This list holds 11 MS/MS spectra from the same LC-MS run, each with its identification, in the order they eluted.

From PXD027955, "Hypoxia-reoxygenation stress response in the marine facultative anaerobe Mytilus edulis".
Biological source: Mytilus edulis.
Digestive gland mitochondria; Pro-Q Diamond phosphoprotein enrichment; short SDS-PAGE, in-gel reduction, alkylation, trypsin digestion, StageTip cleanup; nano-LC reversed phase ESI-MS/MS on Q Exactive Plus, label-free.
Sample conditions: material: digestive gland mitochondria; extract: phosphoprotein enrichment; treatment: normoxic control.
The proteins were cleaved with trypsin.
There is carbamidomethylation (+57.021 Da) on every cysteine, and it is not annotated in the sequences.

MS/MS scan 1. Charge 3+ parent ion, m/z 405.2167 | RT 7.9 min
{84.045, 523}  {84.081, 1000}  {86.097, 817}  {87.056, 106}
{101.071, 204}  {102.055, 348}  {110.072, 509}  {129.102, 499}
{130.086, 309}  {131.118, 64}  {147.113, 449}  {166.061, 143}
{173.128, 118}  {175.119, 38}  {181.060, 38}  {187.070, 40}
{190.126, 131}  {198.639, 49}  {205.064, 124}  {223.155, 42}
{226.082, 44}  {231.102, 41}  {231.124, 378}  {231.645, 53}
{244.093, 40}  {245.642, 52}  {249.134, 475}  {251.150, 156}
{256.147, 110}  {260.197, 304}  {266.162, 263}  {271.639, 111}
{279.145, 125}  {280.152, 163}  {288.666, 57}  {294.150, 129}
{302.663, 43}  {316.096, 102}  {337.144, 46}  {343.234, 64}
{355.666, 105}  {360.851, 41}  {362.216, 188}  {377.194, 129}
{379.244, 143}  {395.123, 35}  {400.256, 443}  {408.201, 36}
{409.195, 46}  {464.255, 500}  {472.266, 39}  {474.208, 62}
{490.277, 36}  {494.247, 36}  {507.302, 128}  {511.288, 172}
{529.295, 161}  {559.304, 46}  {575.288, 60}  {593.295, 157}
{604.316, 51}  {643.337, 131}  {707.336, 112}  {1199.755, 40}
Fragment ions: y1 at 147.113; y2 at 260.197; y4 at 464.255; y5 at 593.295; y6 at 707.336; b2 at 266.162; b3 at 379.244; b3^2 at 190.126; b4 at 507.302; y1-H2O at 129.102; y1-NH3 at 130.086; y3-CH4SO at 343.234; y4-CH4SO at 400.256; y5-CH4SO at 529.295; y5-H2O at 575.288; y6-CH4SO at 643.337; y7-H2O^2 at 409.195; b2-NH3 at 249.134; b3-NH3 at 362.216; b4-NH3 at 490.277; b4-NH3^2 at 245.642; b5-NH3 at 604.316; b5-NH3^2 at 302.663; int(EG) at 187.070; int(GM[+15.9949]) at 205.064; int(HL-CO) at 223.155; int(NE-H2O) at 226.082; int(NE) at 244.093; int(HL) at 251.150; imm(E-H2O) at 84.045; imm(K-NH3) at 84.081; imm(L/I) at 86.097; imm(N) at 87.056; imm(Q) at 101.071; imm(E) at 102.055; imm(H) at 110.072
Peptide call: KHLQNEGM[+15.9949]IK
Confidence: high, 99%
Close rivals: -
Share of listed intensity explained: 78%; Bonds covered: 7 of 9; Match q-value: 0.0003

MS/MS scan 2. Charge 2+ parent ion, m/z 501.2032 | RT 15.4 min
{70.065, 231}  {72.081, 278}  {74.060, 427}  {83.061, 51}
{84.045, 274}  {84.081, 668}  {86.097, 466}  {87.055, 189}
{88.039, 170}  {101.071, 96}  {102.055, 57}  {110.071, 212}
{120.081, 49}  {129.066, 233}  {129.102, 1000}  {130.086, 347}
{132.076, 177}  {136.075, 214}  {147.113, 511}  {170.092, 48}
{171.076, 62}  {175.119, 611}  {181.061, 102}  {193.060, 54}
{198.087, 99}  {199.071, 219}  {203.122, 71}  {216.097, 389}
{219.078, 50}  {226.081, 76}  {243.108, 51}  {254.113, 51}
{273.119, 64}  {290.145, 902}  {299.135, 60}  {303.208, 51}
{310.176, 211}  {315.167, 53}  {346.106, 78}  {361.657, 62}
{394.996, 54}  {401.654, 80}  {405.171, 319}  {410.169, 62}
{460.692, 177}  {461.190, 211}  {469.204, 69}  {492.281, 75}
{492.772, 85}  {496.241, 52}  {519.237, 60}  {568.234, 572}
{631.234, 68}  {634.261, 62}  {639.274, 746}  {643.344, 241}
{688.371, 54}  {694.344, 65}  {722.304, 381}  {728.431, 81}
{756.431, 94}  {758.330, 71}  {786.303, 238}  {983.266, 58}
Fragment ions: y1 at 175.119; y2 at 290.145; y3 at 405.171; y4 at 568.234; y5 at 639.274; y6 at 786.303; b2 at 216.097; y2-NH3 at 273.119; y6-CH4SO at 722.304; b2-H2O at 198.087; b2-NH3 at 199.071; b3-CH4SO at 299.135; b3-NH3 at 346.106; a1 at 74.060; precursor-CH4SO^2 at 469.204; imm(N) at 87.055; imm(D) at 88.039; imm(Y) at 136.075
Peptide call: TNM[+15.9949]AYDDR
Confidence: high, 99%
Close rivals: -
Share of listed intensity explained: 44%; Bonds covered: 6 of 7; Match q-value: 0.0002

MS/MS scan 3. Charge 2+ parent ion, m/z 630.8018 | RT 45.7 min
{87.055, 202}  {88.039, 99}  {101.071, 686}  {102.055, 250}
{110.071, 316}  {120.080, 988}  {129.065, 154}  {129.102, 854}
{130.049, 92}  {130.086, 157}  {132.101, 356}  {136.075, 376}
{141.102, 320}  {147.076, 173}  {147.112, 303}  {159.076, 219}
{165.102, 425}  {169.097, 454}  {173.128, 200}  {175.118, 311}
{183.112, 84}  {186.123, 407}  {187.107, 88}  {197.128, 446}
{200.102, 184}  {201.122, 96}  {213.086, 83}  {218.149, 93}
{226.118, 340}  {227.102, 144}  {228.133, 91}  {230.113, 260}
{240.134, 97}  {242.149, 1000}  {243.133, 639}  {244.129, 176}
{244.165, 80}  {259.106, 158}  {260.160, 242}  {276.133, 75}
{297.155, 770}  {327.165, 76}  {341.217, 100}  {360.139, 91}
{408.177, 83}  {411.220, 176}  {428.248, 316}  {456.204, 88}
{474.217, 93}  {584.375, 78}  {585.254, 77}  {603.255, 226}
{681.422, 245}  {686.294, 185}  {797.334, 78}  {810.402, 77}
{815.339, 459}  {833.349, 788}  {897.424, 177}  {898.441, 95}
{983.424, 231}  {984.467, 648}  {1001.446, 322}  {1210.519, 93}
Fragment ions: y1 at 132.101; y2 at 260.160; y4 at 428.248; b2 at 244.129; b4 at 474.217; b5 at 603.255; b7 at 833.349; b9 at 1001.446; y2-H2O at 242.149; y2-NH3 at 243.133; y4-NH3 at 411.220; b2-H2O at 226.118; b2-NH3 at 227.102; b3-H2O at 327.165; b4-H2O at 456.204; b5-H2O at 585.254; b6-H2O at 686.294; b7-H2O at 815.339; b7-H2O^2 at 408.177; b9-H2O at 983.424; a1 at 88.039; int(PAQ) at 297.155; int(TEE) at 360.139; imm(Q) at 101.071; imm(E) at 102.055
Peptide call: DKTEETEPAQI
Confidence: high, 99%
Close rivals: -
Share of listed intensity explained: 46%; Bonds covered: 6 of 10; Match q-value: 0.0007

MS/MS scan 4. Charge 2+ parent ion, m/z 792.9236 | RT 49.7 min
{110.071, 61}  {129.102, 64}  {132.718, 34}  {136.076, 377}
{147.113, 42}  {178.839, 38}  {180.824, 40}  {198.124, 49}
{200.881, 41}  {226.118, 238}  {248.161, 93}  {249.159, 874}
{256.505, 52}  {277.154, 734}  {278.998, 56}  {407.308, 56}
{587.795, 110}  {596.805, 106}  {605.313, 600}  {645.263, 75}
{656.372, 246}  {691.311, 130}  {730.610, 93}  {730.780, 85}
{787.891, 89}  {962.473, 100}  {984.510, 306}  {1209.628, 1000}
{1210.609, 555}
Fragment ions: y1 at 147.113; y2 at 248.161; y6 at 656.372; y9 at 984.510; y11 at 1209.628; y11^2 at 605.313; b2 at 277.154; y1-H2O at 129.102; y11-NH3^2 at 596.805; a2 at 249.159; int(PQ-CO) at 198.124; int(PQ) at 226.118; int(PQAQEH) at 691.311; imm(H) at 110.071; imm(Y) at 136.076
Peptide call: YLVPQAQEHTGITK
Confidence: fairly high, 90%
Close rivals: -
Share of listed intensity explained: 78%; Bonds covered: 6 of 13; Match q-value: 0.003

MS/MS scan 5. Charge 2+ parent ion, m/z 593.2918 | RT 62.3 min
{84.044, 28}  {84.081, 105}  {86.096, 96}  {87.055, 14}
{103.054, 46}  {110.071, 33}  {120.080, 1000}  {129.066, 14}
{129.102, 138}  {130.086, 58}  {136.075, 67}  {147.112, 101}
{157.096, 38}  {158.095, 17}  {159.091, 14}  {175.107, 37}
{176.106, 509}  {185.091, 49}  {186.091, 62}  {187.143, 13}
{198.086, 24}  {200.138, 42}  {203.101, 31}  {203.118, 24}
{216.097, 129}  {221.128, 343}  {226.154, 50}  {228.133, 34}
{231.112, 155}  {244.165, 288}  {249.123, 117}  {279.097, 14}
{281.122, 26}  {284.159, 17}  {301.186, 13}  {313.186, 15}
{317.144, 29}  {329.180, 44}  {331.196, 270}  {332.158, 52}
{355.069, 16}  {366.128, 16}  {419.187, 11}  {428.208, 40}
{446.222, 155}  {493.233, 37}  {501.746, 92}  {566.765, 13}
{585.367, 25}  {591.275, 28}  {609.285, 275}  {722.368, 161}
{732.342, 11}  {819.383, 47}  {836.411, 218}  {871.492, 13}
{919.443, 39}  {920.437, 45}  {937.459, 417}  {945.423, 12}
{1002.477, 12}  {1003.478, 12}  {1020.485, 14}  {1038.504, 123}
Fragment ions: y1 at 147.112; y2 at 244.165; y3 at 331.196; y4 at 446.222; y5 at 609.285; y6 at 722.368; y7 at 836.411; y8 at 937.459; y9 at 1038.504; b2 at 249.123; y1-H2O at 129.102; y1-NH3 at 130.086; y2-H2O at 226.154; y3-H2O at 313.186; y4-H2O at 428.208; y5-H2O at 591.275; y7-NH3 at 819.383; y8-H2O at 919.443; y8-NH3 at 920.437; b2-H2O at 231.112; b3-H2O at 332.158; a2 at 221.128; int(SP-CO) at 157.096; int(TT-CO) at 175.107; int(SP) at 185.091; int(TN-H2O) at 198.086; int(NL-CO) at 200.138; int(TT) at 203.101; int(TN) at 216.097; int(NL) at 228.133; int(YD) at 279.097; int(TTN) at 317.144; int(TNL) at 329.180; int(YDS) at 366.128; imm(K-NH3) at 84.081; imm(L/I) at 86.096; imm(N) at 87.055; imm(F) at 120.080; imm(Y) at 136.075
Peptide call: FTTNLYDSPK
Confidence: high, 99%
Close rivals: -
Share of listed intensity explained: 82%; Bonds covered: 9 of 9; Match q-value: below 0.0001

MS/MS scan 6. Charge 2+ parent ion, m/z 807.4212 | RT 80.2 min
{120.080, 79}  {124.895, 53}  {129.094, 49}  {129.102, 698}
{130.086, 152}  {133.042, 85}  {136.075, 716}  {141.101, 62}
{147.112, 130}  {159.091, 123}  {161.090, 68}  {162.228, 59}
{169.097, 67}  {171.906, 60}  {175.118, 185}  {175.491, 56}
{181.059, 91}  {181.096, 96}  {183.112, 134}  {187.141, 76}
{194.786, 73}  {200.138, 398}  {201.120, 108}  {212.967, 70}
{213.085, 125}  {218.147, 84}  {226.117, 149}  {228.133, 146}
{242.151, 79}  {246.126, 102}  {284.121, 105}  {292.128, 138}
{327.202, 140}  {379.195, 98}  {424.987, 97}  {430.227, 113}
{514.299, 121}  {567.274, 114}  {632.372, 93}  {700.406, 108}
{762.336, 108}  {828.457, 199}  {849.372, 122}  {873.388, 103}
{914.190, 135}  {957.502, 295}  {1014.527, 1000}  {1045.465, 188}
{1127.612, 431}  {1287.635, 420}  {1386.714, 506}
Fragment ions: y1 at 175.118; y7 at 700.406; y9 at 828.457; y10 at 957.502; y11 at 1014.527; y12 at 1127.612; y13 at 1287.635; y14 at 1386.714; b2 at 228.133; b3 at 327.202; a2 at 200.138; imm(C(cam)) at 133.042
Peptide call: QVVCIGEGAGANIVAR
Confidence: high, 99%
Close rivals: -
Share of listed intensity explained: 43%; Bonds covered: 8 of 15; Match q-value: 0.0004

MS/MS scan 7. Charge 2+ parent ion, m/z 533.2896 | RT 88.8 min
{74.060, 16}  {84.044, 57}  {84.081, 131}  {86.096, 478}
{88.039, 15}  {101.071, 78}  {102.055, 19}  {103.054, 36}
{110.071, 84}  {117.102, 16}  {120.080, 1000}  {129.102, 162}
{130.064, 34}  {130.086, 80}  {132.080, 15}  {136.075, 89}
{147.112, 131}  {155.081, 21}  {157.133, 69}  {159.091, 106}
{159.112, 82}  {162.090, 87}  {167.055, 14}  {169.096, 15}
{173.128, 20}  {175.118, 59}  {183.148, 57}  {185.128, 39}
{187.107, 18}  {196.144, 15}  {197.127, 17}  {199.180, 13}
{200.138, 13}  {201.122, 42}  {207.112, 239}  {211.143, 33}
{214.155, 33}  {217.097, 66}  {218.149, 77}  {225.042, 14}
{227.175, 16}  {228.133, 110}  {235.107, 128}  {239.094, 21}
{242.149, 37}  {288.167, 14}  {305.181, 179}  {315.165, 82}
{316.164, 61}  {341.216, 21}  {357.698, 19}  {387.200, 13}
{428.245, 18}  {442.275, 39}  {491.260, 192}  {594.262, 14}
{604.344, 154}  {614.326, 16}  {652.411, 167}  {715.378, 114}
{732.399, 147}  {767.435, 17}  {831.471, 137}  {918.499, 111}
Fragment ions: y1 at 147.112; y2 at 218.149; y3 at 305.181; y4 at 491.260; y5 at 604.344; y6 at 732.399; y7 at 831.471; y8 at 918.499; b2 at 235.107; y1-H2O at 129.102; y1-NH3 at 130.086; y2-H2O at 200.138; y2-NH3 at 201.122; y6-NH3 at 715.378; y6-H2O^2 at 357.698; b2-H2O at 217.097; b3-H2O at 316.164; a2 at 207.112; int(SV-CO) at 159.112; int(SV-H2O) at 169.096; int(SV) at 187.107; int(QI-CO) at 214.155; int(VQ) at 228.133; int(QI) at 242.149; int(SVQ) at 315.165; int(VQI) at 341.216; int(IWS) at 387.200; imm(Q-NH3) at 84.044; imm(K-NH3) at 84.081; imm(L/I) at 86.096; imm(Q) at 101.071; imm(F) at 120.080; imm(W) at 159.091
Peptide call: FSVQIWSAK
Confidence: high, 99%
Close rivals: -
Share of listed intensity explained: 80%; Bonds covered: 8 of 8; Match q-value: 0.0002

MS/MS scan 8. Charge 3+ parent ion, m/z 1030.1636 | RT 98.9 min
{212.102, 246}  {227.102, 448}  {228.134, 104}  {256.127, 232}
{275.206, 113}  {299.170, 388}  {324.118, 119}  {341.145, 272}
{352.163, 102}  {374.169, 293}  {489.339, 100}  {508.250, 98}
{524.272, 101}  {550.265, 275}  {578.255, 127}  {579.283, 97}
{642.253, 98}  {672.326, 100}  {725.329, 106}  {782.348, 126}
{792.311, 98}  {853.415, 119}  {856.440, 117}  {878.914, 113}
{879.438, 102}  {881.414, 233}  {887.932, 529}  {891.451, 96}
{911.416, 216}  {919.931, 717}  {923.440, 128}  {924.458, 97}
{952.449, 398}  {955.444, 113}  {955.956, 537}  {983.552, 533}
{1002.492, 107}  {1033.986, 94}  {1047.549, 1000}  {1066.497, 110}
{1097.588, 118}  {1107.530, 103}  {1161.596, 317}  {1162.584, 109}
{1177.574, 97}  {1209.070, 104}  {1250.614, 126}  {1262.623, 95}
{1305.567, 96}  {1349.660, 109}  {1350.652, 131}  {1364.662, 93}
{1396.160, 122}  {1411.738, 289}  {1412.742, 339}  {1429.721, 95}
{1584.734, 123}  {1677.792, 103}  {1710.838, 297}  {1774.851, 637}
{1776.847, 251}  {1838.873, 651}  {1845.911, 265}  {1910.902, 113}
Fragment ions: y2 at 275.206; y4 at 489.339; y9 at 1047.549; y9^2 at 524.272; y10 at 1161.596; y11 at 1262.623; y12 at 1349.660; y17 at 1838.873; y17^2 at 919.931; y18^2 at 955.444; y23^2 at 1209.070; b3 at 299.170; b6 at 672.326; b12 at 1250.614; y9-CH4SO at 983.552; y10-CH4SO at 1097.588; y16-CH4SO at 1677.792; y17-CH4SO at 1774.851; y17-CH4SO^2 at 887.932; y17-NH3^2 at 911.416; b5-NH3 at 508.250; int(GVA) at 228.134; int(PGT) at 256.127; int(NPE) at 341.145; int(FGF) at 352.163; int(PEF) at 374.169; int(PEFGF) at 578.255; int(PEFGFF) at 725.329; y12 isotope at 1350.652
Peptide call: AINPEFGFFGVAPGTSM[+15.9949]STNPNAM[+15.9949]ETIKK
Confidence: fairly high, 90%
Close rivals: -
Share of listed intensity explained: 55%; Bonds covered: 10 of 28; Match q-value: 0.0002

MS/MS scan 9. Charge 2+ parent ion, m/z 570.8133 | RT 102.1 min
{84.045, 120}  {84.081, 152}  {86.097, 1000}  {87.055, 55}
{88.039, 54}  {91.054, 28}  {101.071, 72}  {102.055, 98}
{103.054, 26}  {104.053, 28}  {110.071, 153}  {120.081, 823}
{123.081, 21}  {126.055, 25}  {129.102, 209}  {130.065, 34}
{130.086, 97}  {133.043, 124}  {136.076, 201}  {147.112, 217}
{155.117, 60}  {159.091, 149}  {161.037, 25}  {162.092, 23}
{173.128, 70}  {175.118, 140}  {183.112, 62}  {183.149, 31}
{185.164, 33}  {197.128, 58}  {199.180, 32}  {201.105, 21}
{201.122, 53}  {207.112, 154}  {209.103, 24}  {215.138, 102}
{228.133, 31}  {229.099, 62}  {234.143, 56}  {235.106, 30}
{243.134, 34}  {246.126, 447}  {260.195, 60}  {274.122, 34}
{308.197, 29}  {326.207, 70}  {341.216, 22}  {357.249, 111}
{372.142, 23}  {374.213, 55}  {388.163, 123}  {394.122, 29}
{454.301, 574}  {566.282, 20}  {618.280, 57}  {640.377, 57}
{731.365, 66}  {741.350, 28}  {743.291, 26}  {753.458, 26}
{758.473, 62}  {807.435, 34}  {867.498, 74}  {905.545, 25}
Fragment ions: y1 at 147.112; y2 at 260.195; y3 at 357.249; y4 at 454.301; y5 at 640.377; y6 at 753.458; y7 at 867.498; b2 at 274.122; b3 at 388.163; y1-H2O at 129.102; y1-NH3 at 130.086; a1 at 133.043; a2 at 246.126; int(LN) at 228.133; int(PPL) at 308.197; int(LNL) at 341.216; imm(K-NH3) at 84.081; imm(L/I) at 86.097; imm(N) at 87.055; imm(W) at 159.091
Peptide call: CLNLWPPLK
Confidence: high, 99%
Close rivals: -
Share of listed intensity explained: 52%; Bonds covered: 7 of 8; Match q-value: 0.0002

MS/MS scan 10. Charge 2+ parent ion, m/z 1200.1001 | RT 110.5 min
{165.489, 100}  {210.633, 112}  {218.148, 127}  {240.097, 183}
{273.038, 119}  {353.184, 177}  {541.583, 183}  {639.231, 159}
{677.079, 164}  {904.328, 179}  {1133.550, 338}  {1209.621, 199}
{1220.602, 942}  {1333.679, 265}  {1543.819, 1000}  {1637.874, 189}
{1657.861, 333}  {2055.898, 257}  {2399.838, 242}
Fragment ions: y2 at 218.148; y10 at 1133.550; y11 at 1220.602; y12 at 1333.679; y14 at 1543.819; y15 at 1657.861; b2-H2O at 240.097; b3-H2O at 353.184
Peptide call: EQLNQENPLLSTVEQEETVAK
Confidence: fairly high, 90%
Close rivals: -
Share of listed intensity explained: 64%; Bonds covered: 6 of 20; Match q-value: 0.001

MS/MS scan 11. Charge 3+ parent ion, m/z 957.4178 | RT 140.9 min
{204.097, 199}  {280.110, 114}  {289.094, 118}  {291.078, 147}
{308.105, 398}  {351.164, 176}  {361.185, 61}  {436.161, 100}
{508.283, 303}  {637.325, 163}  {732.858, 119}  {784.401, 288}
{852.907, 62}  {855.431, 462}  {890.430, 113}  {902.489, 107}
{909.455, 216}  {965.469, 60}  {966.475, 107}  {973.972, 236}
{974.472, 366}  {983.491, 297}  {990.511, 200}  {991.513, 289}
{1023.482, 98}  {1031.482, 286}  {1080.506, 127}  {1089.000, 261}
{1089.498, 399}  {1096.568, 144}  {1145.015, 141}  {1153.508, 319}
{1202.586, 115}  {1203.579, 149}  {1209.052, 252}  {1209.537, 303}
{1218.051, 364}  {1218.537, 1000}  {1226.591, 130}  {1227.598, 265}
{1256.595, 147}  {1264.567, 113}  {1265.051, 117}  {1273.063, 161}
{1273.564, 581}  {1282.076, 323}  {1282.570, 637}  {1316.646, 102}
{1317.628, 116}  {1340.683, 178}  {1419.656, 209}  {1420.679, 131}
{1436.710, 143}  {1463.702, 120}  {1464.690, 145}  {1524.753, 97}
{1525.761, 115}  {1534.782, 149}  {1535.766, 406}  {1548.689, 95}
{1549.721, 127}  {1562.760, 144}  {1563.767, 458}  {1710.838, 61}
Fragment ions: y4 at 508.283; y5 at 637.325; y6 at 784.401; y7 at 855.431; y8 at 983.491; y9 at 1096.568; y10 at 1256.595; y11 at 1419.656; y12 at 1548.689; y13^2 at 852.907; y14^2 at 909.455; y15^2 at 973.972; y16^2 at 1031.482; y17^2 at 1089.000; y18^2 at 1153.508; y19^2 at 1218.051; y20^2 at 1282.076; b2 at 308.105; b3 at 436.161; y8-H2O at 965.469; y8-NH3 at 966.475; y17-NH3^2 at 1080.506; y18-NH3^2 at 1145.015; y19-H2O^2 at 1209.052; y19-NH3^2 at 1209.537; y20-H2O^2 at 1273.063; y20-NH3^2 at 1273.564; a2 at 280.110; int(CQ) at 289.094; y15^2 isotope at 974.472; y17^2 isotope at 1089.498; y20^2 isotope at 1282.570
Peptide call: FCQEEDDELREYCLQAFESFVR
Confidence: high, 99%
Close rivals: -
Share of listed intensity explained: 58%; Bonds covered: 17 of 21; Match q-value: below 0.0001